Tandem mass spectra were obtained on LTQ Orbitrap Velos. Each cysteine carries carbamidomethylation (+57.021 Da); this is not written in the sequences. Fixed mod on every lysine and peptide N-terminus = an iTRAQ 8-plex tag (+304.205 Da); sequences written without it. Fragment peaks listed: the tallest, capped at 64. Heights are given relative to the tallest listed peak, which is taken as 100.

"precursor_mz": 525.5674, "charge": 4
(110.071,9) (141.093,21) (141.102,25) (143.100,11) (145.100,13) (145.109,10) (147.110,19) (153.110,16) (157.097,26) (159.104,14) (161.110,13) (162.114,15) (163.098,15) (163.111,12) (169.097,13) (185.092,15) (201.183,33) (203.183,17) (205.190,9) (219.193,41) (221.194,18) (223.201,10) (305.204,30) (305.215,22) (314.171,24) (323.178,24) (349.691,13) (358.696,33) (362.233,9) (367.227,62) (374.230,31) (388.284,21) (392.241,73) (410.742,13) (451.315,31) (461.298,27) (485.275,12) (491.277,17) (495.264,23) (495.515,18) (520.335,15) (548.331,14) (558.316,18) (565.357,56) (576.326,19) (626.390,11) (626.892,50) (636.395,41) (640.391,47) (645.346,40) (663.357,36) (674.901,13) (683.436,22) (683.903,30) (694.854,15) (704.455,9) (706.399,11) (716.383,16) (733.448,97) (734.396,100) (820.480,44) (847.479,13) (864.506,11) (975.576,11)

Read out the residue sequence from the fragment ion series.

The 4+ precursor ion, m/z 525.5674, has neutral mass 2098.240 Da.

The y series goes from the C-terminus, and its starting value is water plus a proton (19.018):
y1 451.315: +432.297 = K(+304.21)
y2 565.357: +114.042 = N
y3 636.395: +71.038 = A
y4 733.448: +97.053 = P
y5 820.480: +87.032 = S
What is left from the last y ion to MH+: 1278.77 = an unread stretch

b series from the N-terminal end, starting value H+ (1.007):
b1 392.241: +391.234 = S with the terminal +304.21
b3 576.326: +184.085 = possibly P + S
b4 663.357: +87.031 = S
b5 734.396: +71.039 = A
b6 847.479: +113.083 = L/I

Given the precursor mass, the b ion at 847.479 and the y ion at 820.480 break bonds that are 432.30 apart: K(+304.21)

Result: S(184.085 Da)SALKSPANK, incomplete where a mass is shown. L = Leu or Ile.

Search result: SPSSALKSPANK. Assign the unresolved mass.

PS weighs 184.085, for the gap of 184.085.
Calculated mass 2098.251 Da; observed 2098.240 Da.

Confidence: confident
Fragment assignments: 734.396 [b5], 733.448 [y4], 392.241 [b1], 367.227 [y4++], 565.357 [y2], 626.892 [y6++], 640.391 [b7++], 820.480 [y5], 636.395 [y3], 645.346 [b4-H2O], 663.357 [b4], 451.315 [y1], 683.903 [b8++], 461.298 [a2], 157.097 [int. PS-CO], 141.102 [int. PA-CO], 305.215 [whole tag], 683.436 [y7++], 576.326 [b3], 558.316 [b3-H2O], 716.383 [b5-H2O], 520.335 [int. KS], 185.092 [int. PS], 548.331 [a3], 674.901 [b8-H2O++], 169.097 [int. PA], 410.742 [y5++], 847.479 [b6], 706.399 [a5], 704.455 [int. SALK]